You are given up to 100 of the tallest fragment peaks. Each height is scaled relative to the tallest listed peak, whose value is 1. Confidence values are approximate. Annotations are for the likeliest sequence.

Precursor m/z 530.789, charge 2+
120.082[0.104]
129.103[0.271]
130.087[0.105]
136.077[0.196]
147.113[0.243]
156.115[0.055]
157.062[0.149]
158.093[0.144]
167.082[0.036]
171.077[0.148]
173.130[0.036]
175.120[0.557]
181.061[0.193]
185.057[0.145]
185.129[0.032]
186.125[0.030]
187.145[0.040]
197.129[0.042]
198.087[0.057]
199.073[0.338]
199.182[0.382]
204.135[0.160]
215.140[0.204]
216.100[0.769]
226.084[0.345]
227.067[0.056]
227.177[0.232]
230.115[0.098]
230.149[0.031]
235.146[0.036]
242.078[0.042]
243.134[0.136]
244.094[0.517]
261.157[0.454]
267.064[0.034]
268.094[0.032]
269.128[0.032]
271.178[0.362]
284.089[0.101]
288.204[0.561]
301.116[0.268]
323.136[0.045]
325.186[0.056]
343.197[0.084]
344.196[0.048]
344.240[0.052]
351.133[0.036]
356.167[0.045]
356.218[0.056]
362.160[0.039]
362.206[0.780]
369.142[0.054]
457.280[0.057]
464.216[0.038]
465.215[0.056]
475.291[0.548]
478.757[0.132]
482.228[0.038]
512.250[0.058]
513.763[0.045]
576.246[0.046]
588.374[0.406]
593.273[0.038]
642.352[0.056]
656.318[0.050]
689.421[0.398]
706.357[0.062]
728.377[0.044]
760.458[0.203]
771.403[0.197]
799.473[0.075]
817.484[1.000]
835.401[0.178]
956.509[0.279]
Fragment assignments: 129.10 y1-H2O, 130.09 y1-NH3, 147.11 y1, 186.13 y2-H2O, 187.15 internal TL-CO, 197.13 internal TL-H2O, 199.18 internal LL-CO, 204.14 y2, 215.14 internal TL, 216.10 a2, 226.08 b2-H2O, 227.07 b2-NH3, 227.18 internal LL, 230.12 internal GAT, 244.09 b2, 261.16 y3, 284.09 b3-NH3, 301.12 b3, 343.20 internal GATL, 344.20 y4-H2O, 362.21 y4, 457.28 y5-H2O, 475.29 y5, 588.37 y6, 689.42 y7, 760.46 y8, 799.47 y9-H2O, 817.48 y9
Proposed sequence: NEGATLLTGGK [99%]
Matched intensity: 61%; Precursor neutral mass: 1059.563 Da

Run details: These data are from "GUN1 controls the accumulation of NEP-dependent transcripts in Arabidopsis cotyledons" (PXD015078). Sample source (organism): Arabidopsis thaliana. Conditions of this sample: strain: Col-0; genotype: wild type; material: seedlings (cotyledons); treatment: lincomycin; time: 6 days after sowing; extract: soluble protein fraction. The proteins underwent trypsin digestion. The mass spectrometer used for acquisition was Q Exactive.